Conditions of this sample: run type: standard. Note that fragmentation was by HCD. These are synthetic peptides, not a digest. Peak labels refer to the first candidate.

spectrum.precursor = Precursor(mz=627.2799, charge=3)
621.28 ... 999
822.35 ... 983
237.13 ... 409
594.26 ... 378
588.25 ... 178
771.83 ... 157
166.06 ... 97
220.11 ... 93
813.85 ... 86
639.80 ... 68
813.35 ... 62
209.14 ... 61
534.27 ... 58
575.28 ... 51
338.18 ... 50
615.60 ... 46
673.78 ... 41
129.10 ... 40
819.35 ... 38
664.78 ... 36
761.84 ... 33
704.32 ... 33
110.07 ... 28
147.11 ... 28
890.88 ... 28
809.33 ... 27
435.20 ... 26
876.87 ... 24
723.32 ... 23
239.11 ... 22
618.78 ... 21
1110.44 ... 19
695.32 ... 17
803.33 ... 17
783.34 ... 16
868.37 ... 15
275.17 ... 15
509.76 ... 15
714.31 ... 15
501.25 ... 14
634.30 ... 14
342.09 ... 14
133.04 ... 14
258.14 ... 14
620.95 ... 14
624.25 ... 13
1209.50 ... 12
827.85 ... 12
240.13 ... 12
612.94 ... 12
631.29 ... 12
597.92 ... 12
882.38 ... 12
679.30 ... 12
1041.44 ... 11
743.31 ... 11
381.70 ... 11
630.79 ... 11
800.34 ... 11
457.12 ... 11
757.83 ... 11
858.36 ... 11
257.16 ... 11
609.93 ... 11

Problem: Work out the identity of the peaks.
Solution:
147.11 y1
275.17 y2
435.20 y3
534.27 y4
809.33 y6
743.31 y11(2+)
771.83 y12(2+)
822.35 y13(2+)
890.88 y14(2+)
594.26 y14(3+)
237.13 b2
338.18 b3
673.78 b11(2+)
723.32 b12(2+)
803.33 b13(2+)
129.10 y1-H2O
257.16 y2-H2O
258.14 y2-NH3
631.29 y5-H2O
813.35 y13-H2O(2+)
882.38 y14-NH3(2+)
664.78 b11-H2O(2+)
714.31 b12-H2O(2+)
858.36 b14-H2O(2+)
209.14 a2
621.28 p-H2O(3+)
239.11 internal-HT
110.07 imm H
133.04 imm C(cam)
813.85 y13-H2O(2+) isotope

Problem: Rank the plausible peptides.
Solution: VHTGERPYMC[Carbamidomethyl]DVC[Carbamidomethyl]QK
Reliability: 99%
Other possibilities: nothing close